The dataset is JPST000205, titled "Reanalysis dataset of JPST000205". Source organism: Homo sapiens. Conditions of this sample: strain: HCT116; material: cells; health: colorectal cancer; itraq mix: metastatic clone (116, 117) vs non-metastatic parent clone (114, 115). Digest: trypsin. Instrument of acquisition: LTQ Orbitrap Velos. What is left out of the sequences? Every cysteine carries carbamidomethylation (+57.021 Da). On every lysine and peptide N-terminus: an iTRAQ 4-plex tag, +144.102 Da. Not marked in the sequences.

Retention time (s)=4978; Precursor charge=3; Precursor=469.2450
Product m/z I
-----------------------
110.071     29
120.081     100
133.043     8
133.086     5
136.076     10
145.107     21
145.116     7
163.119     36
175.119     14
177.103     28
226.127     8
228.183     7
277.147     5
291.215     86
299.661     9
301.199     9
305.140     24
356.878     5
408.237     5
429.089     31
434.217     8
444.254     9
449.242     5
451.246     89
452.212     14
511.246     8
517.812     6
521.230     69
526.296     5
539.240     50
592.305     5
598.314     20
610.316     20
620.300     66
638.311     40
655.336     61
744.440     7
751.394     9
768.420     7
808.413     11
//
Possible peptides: {"CFSVLGFCK": "confident"}
Mods: only the fixed ones; Formula: C58[13C]6H100N14[15N]2O15S2; Precursor error: -0.4 ppm; Share of listed intensity explained: 75%; Bonds covered: 8 of 8; From protein: X-ray repair cross-complementing protein 5 (XRCC5, P13010); Residues: 339-347; Stretches of unproven order: none
Marked peaks:
291.22,y(1)+ +K
451.25,y(2)+ +C
226.13,y(2)++
598.31,y(3)+ +F
299.66,y(3)++
655.34,y(4)+ +G
768.42,y(5)+ +L
305.14,b(1)+ +C
452.21,b(2)+ +F
539.24,b(3)+ +S
638.31,b(4)+ +V
751.39,b(5)+ +L
808.41,b(6)+ +G
434.22,y(2)-NH3+
521.23,b(3)-H2O+
620.30,b(4)-H2O+
277.15,a(1)+
511.25,a(3)+
610.32,a(4)+
120.08,F immonium
133.04,C(cam) immonium